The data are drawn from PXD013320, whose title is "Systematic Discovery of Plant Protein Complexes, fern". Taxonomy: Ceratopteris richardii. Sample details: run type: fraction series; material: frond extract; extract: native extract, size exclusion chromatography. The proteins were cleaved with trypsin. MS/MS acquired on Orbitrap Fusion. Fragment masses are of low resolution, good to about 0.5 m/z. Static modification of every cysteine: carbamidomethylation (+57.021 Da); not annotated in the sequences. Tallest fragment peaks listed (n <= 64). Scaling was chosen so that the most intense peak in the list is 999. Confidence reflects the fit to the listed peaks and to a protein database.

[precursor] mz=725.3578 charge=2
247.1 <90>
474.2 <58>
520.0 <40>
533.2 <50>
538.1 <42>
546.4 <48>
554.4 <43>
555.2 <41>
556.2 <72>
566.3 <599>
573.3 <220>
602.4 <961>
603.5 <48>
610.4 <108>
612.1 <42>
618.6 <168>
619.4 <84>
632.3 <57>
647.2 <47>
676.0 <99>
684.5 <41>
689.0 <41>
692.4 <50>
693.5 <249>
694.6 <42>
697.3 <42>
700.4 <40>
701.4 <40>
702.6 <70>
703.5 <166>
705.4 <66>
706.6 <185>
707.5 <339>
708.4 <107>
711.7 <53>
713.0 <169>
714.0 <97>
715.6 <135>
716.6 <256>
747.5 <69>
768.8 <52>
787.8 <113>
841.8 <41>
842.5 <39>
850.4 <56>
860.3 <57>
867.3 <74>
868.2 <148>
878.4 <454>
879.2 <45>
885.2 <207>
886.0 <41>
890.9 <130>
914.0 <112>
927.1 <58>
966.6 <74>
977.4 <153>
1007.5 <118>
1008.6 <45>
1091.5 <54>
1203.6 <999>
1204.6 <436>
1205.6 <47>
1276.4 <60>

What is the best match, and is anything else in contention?
1. VM(ox)PVM(ox)IDVGTNNK - firm, 99%

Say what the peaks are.
1203.6 -> y11, 602.4 -> y11^2+, 1204.6 -> y11 13C, 716.6 -> p-18^2+, 573.3 -> b5-17, 703.5 -> b6, 1007.5 -> y9, 676.0 -> y12^2+, 247.1 -> b2, 747.5 -> y7, 632.3 -> y6, 860.3 -> y8, 533.2 -> y5, 1008.6 -> y9 13C, 842.5 -> y8-18

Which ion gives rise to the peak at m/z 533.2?
It is y5 at m/z 533.2: the last 5 residues (GTNNK), charge 1+.